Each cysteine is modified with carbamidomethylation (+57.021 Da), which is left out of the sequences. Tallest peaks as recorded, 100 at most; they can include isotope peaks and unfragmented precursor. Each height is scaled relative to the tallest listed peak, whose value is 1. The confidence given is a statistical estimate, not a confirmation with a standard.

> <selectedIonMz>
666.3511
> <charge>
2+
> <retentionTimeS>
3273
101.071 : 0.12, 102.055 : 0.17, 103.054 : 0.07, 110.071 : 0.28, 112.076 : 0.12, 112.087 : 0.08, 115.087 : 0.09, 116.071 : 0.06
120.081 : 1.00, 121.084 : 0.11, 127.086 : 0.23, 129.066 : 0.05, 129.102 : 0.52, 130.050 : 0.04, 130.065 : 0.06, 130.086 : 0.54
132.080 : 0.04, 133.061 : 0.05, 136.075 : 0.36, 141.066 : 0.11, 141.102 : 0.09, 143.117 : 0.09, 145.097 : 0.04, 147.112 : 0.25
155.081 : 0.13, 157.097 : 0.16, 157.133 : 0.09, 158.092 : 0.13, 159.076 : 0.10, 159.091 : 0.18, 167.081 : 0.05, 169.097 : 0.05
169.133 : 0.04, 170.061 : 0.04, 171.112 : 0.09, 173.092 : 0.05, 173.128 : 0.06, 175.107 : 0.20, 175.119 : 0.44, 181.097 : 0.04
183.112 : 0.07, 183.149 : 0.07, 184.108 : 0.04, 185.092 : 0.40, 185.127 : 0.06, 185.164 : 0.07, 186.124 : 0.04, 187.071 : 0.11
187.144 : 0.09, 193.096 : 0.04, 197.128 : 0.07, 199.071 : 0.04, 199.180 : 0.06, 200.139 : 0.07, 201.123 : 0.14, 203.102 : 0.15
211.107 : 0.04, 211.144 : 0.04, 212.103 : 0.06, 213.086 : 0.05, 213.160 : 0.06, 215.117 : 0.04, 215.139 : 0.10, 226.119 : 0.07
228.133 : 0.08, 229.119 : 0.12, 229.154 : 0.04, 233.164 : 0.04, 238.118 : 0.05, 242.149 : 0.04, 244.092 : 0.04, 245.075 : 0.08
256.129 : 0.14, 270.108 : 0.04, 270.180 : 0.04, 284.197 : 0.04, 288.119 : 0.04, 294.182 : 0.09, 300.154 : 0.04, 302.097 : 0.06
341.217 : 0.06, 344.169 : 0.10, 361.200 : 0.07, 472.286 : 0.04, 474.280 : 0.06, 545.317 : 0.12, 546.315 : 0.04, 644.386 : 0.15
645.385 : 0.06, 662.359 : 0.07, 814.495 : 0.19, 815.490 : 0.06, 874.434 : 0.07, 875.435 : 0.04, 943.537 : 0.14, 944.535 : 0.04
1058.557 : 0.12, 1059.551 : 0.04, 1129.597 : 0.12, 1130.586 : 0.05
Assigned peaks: 102.06 is immonium E; 112.09 is immonium R-NH3; 158.09 is y1-NH3; 159.09 is immonium W; 175.11 is a2; 175.12 is y1; 185.09 is b2-H2O; 203.10 is b2; 256.13 is b3-H2O; 270.11 is int(TAD-H2O); 270.18 is int(GLV); 284.20 is int(LVA); 288.12 is int(TAD); 300.15 is int(EGL); 302.10 is int(DEG); 341.22 is int(GLVA); 344.17 is y2-NH3; 361.20 is y2; 474.28 is y3; 545.32 is y4; 546.32 is y4 iso1; 644.39 is y5; 645.39 is y5 iso1; 814.50 is y7; 943.54 is y8; 944.54 is y8 iso1; 1058.56 is y9; 1129.60 is y10
Shortlist:
#1 TTADEGLVALWR (likely, 80%)
#2 TTADEGIVALWR (unlikely, 20%)
The sequence fits with Ile and with Leu.
Measured neutral mass: 1330.688 Da

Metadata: The protease used was trypsin. The fragments were produced by HCD.